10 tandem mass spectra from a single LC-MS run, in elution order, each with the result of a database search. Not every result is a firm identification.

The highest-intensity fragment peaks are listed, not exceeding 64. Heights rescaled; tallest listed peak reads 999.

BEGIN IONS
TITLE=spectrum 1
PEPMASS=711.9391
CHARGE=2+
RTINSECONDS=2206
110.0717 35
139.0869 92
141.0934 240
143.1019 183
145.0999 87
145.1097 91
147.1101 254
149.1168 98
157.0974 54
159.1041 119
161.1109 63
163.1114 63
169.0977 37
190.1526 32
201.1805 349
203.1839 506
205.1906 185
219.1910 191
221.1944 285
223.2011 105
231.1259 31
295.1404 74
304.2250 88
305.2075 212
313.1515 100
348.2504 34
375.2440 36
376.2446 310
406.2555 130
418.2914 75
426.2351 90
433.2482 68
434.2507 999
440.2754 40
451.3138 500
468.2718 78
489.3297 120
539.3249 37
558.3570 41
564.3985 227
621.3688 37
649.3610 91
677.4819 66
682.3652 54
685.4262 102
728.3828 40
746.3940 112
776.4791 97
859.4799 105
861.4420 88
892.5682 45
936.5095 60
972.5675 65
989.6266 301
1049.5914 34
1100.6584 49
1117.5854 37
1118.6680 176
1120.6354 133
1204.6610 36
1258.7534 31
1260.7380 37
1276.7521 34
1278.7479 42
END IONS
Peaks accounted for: 451.3138 (y(1)), 564.3985 (y(2)), 677.4819 (y(3)), 892.5682 (y(5)), 989.6266 (y(6)), 434.2507 (b(1)), 746.3940 (b(4)), 859.4799 (b(5)), 972.5675 (b(6)), 728.3828 (b(4)-H2O), 406.2555 (a(1)), 295.1404 (internal PSQ-H2O), 313.1515 (internal PSQ), 426.2351 (internal PSQL)
Best match: [iTRAQ8plex]-EPSQLLK[iTRAQ8plex] (confidence 95%)
Chemical formula: C50[13C]14H111N15[15N]2O18; Calculated mass: 1421.8703 Da; Order not fixed by the main ion series: S3-Q4

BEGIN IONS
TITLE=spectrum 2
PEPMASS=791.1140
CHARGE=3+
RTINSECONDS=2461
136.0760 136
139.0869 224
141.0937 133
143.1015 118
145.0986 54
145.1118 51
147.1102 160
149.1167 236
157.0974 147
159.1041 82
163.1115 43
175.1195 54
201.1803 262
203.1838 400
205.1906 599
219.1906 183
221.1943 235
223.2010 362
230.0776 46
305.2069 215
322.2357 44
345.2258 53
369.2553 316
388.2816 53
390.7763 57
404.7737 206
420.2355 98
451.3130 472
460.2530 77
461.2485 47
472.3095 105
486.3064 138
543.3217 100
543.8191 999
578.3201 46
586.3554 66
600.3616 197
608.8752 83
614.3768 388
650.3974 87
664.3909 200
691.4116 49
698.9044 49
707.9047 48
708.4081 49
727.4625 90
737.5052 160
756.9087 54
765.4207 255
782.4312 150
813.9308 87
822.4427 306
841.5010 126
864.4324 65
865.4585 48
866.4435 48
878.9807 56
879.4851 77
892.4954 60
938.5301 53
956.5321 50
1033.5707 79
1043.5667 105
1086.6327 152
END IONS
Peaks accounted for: 451.3130 (y(1)), 614.3768 (y(2)), 727.4625 (y(3)), 841.5010 (y(4)), 956.5321 (y(5)), 1043.5667 (y(6)), 737.5052 (b(1)), 369.2553 (b(1)²⁺), 404.7737 (b(2)²⁺), 486.3064 (b(3)²⁺), 1086.6327 (b(4)), 543.8191 (b(4)²⁺), 600.3616 (b(5)²⁺), 664.3909 (b(6)²⁺), 707.9047 (b(7)²⁺), 765.4207 (b(8)²⁺), 822.4427 (b(9)²⁺), 878.9807 (b(10)²⁺), 938.5301 (y(5)-H2O), 698.9044 (b(7)-H2O²⁺), 756.9087 (b(8)-NH3²⁺), 813.9308 (b(9)-NH3²⁺), 230.0776 (internal DN), 136.0760 (Imm-Y), 708.4081 (b(7)²⁺ 13C), 879.4851 (b(10)²⁺ 13C)
Best match: [iTRAQ8plex]-K[iTRAQ8plex]AYDLQSDNLYK[iTRAQ8plex] as its M+1 isotope (confidence 99%)
Chemical formula: C86[13C]21H172N25[15N]3O31; Calculated mass: 2369.3359 Da; Order not fixed by the main ion series: none

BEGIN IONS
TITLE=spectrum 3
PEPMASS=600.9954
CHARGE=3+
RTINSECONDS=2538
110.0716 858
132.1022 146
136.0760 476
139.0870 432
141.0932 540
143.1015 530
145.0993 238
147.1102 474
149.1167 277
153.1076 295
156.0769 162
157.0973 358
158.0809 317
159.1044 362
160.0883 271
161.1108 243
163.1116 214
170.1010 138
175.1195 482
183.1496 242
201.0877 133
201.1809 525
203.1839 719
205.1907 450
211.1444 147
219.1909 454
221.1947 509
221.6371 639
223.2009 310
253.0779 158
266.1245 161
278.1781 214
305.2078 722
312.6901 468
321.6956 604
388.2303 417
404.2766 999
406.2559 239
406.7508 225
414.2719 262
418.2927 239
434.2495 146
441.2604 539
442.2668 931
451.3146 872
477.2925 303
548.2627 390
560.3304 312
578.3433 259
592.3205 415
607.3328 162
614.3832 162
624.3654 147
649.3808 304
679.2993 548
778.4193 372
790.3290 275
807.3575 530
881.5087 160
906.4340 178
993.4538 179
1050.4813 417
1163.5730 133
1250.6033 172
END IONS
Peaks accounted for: 132.1022 (y(1)), 406.2559 (b(1)), 477.2925 (b(2)), 578.3433 (b(3)), 649.3808 (b(4)), 778.4193 (b(5)), 560.3304 (b(3)-H2O), 110.0716 (Imm-H)
Best match: [iTRAQ8plex]-TATAEAQSLHQQVL (confidence 60%); none of these (confidence 40%)

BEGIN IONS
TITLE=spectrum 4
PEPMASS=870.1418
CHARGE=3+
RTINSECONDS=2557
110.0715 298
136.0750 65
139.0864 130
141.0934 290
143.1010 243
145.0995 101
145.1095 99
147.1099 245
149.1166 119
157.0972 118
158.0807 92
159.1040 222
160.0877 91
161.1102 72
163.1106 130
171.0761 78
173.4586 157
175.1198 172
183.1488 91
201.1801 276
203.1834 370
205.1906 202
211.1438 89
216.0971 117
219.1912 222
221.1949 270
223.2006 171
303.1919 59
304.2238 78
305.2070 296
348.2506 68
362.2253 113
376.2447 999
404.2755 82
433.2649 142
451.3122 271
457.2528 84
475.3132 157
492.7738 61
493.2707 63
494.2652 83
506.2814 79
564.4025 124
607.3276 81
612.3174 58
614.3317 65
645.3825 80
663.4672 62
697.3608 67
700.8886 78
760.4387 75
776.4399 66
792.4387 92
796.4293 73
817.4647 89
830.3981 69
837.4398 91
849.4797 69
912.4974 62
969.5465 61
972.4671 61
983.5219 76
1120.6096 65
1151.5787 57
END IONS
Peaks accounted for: none made
Best match: none found

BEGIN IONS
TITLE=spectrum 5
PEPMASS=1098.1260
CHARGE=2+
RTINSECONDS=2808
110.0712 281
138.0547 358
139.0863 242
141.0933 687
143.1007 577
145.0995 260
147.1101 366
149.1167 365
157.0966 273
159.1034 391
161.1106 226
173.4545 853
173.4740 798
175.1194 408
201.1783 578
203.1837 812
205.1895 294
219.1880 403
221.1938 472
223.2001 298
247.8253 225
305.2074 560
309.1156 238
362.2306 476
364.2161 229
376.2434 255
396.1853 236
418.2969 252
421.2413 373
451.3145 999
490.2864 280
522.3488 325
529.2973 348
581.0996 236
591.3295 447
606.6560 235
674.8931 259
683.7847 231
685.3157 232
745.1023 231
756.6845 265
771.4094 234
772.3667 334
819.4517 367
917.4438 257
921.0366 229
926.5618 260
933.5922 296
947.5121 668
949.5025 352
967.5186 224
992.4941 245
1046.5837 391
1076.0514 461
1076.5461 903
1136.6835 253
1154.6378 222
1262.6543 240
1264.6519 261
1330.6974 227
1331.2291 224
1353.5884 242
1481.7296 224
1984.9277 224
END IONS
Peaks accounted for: 451.3145 (y(1)), 522.3488 (y(2)), 933.5922 (y(7)), 362.2306 (b(1)), 490.2864 (b(2)), 591.3295 (b(3)), 819.4517 (b(5)), 947.5121 (b(6)), 1046.5837 (b(7)), 1262.6543 (b(9)), 305.2074 (whole tag)
Best match: [iTRAQ8plex]-GQTVEQVTN[Deamidated]AVGALAK[iTRAQ8plex] (confidence 85%); none of these (confidence 15%)
Chemical formula: C81[13C]14H163N25[15N]2O31; Calculated mass: 2194.2419 Da; Order not fixed by the main ion series: V4-E5, T8-N9, A10-L14

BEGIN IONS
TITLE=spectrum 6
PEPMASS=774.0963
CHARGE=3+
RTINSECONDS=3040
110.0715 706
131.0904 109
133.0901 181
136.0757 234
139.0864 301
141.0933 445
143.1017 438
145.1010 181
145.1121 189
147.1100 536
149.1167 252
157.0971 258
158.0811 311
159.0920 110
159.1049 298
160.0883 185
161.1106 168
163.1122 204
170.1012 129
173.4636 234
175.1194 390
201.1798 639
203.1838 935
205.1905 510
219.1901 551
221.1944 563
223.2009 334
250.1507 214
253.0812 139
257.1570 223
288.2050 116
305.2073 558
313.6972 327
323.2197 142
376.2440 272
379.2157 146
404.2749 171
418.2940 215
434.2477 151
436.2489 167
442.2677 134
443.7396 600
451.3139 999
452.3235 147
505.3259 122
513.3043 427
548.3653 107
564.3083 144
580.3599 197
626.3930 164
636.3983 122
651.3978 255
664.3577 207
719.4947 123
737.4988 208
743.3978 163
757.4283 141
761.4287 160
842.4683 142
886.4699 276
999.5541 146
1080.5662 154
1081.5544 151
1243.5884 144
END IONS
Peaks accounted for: 451.3139 (y(1)), 580.3599 (y(2)), 651.3978 (y(3)), 1080.5662 (y(8)), 376.2440 (b(1)), 513.3043 (b(2)), 257.1570 (b(2)²⁺), 626.3930 (b(3)), 313.6972 (b(3)²⁺), 757.4283 (b(4)), 379.2157 (b(4)²⁺), 886.4699 (b(5)), 443.7396 (b(5)²⁺), 999.5541 (b(6)), 564.3083 (b(7)²⁺), 110.0715 (Imm-H)
Best match: [iTRAQ8plex]-AHIMEIQLN[Deamidated]GGTVAEK[iTRAQ8plex] (confidence 90%)
Chemical formula: C87[13C]14H170N26[15N]2O31S; Calculated mass: 2319.2718 Da; Order not fixed by the main ion series: N9-V13

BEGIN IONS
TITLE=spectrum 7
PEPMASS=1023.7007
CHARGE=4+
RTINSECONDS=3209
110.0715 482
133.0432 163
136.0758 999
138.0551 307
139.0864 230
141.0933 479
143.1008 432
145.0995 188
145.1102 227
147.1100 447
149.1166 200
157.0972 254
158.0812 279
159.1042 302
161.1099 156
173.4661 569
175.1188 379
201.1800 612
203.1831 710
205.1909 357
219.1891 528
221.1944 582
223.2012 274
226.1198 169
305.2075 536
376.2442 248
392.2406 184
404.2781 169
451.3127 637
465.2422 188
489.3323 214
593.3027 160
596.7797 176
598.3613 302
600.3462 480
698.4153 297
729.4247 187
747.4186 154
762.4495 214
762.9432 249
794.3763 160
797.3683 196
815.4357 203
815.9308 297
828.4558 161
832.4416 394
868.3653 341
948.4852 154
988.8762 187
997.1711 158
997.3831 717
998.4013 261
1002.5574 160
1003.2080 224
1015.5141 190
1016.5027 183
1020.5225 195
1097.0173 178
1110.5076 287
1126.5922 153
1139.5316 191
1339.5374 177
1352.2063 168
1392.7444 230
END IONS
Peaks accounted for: 175.1188 (y(1)), 600.3462 (y(5)), 1392.7444 (y(9)), 1139.5316 (y(16)²⁺), 465.2422 (b(1)), 593.3027 (b(2)), 868.3653 (b(4)), 1339.5374 (b(8)-H2O), 133.0432 (Imm-C(cam)), 136.0758 (Imm-Y)
Best match: [iTRAQ8plex]-C[Carbamidomethyl]QC[Carbamidomethyl]DELC[Carbamidomethyl]SYYQSC[Carbamidomethyl]C[Carbamidomethyl]TDYVAEC[Carbamidomethyl]K[iTRAQ8plex]PQVTR as its M+3 isotope (confidence 85%); none of these (confidence 15%)
Chemical formula: C154[13C]14H262N46[15N]2O58S6; Calculated mass: 4087.7762 Da; Order not fixed by the main ion series: C3-D4, E5-Q11, S12-V18, A19-K22, P23-T26

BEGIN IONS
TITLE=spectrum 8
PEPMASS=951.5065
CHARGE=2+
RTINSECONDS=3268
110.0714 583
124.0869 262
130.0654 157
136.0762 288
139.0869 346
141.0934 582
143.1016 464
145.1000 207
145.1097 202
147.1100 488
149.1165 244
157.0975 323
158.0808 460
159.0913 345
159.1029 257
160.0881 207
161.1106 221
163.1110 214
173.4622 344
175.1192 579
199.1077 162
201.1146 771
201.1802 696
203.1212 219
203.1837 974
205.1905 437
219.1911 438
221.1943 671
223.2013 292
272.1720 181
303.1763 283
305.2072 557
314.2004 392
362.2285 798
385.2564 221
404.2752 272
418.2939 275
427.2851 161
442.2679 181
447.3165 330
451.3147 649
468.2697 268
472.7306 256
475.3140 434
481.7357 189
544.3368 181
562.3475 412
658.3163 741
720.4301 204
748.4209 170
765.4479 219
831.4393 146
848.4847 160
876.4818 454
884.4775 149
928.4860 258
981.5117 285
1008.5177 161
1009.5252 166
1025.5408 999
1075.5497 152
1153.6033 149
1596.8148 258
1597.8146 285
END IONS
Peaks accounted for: 175.1192 (y(1)), 272.1720 (y(2)), 831.4393 (y(7)), 928.4860 (y(8)), 1025.5408 (y(9)), 1153.6033 (y(10)), 362.2285 (b(1)), 475.3140 (b(2)), 562.3475 (b(3)), 748.4209 (b(4)), 876.4818 (b(5)), 1008.5177 (y(9)-NH3), 544.3368 (b(3)-H2O), 447.3165 (a(2)), 720.4301 (a(4)), 848.4847 (a(5)), 136.0762 (Imm-Y), 159.0913 (Imm-W), 1009.5252 (y(9)-NH3 13C)
Best match: [iTRAQ8plex]-GLSWQPPPYTPTPR as its M+1 isotope (confidence 99%)
Chemical formula: C82[13C]7H133N22[15N]O23; Calculated mass: 1900.0150 Da; Order not fixed by the main ion series: P8-T12

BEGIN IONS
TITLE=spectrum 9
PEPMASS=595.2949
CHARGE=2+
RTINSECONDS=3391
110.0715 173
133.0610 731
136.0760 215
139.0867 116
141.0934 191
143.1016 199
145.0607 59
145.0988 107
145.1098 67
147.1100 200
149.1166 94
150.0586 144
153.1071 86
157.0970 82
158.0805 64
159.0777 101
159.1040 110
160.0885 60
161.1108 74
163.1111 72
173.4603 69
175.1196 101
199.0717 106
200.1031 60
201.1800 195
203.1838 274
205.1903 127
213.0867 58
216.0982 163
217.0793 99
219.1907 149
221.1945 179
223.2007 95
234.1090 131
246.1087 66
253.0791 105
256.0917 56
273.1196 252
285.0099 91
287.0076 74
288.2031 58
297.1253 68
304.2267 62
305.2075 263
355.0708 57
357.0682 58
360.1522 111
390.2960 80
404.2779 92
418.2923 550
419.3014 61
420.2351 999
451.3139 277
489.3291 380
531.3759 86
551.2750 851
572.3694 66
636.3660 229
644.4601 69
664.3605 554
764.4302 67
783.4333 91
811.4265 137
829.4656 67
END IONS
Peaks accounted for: 150.0586 (y(1)), 297.1253 (y(2)), 418.2923 (b(1)), 489.3291 (b(2)), 636.3660 (b(3)), 764.4302 (b(4)), 572.3694 (b(3)-CH4SO), 829.4656 (b(5)-CH4SO), 390.2960 (a(1))
Best match: [iTRAQ8plex]-LAM[Oxidation]QEFM (confidence 80%); none of these (confidence 20%)

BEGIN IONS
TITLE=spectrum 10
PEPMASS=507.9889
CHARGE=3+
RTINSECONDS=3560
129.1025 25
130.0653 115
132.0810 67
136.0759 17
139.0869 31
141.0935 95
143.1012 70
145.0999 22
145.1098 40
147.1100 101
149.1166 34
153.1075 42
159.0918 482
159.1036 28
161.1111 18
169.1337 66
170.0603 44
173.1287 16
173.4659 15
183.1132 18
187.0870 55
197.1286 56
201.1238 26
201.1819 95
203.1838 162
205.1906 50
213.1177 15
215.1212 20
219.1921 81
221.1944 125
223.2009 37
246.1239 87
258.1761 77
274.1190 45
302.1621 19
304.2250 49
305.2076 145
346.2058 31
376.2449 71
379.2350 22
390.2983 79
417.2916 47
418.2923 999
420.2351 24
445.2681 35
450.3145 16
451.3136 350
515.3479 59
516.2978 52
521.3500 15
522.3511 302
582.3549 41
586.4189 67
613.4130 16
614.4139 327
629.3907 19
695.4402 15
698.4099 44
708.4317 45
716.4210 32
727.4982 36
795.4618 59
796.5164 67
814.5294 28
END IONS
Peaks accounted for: 451.3136 (y(1)), 522.3511 (y(2)), 708.4317 (y(3)), 795.4618 (y(4)), 418.2923 (b(1)), 515.3479 (b(2)), 614.4139 (b(3)), 727.4982 (b(4)), 814.5294 (b(5)), 346.2058 (y(3)-NH3²⁺), 796.5164 (b(5)-H2O), 390.2983 (a(1)), 586.4189 (a(3)), 169.1337 (internal PV-CO), 173.1287 (internal IS-CO), 183.1132 (internal IS-H2O), 197.1286 (internal PV), 201.1238 (internal IS), 246.1239 (internal SW-CO), 274.1190 (internal SW), 159.0918 (Imm-W)
Best match: [iTRAQ8plex]-LPVISWAK[iTRAQ8plex] (confidence 99%)
Chemical formula: C59[13C]14H120N16[15N]2O16; Calculated mass: 1520.9540 Da; Order not fixed by the main ion series: none

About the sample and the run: Biological source: Sus scrofa domesticus. Experimental condition: run type: fraction series; strain: Duroc x Landrace x Large White crossbred; material: longissimus dorsi skeletal muscle; multiplexed diets: control (1.31% lysine), lysine deficiency (0.83% lysine), lysine rescue, pooled reference; fraction: 12. Proteins were subjected to digestion with trypsin. Precursors were fragmented using HCD; instrument: Orbitrap Fusion.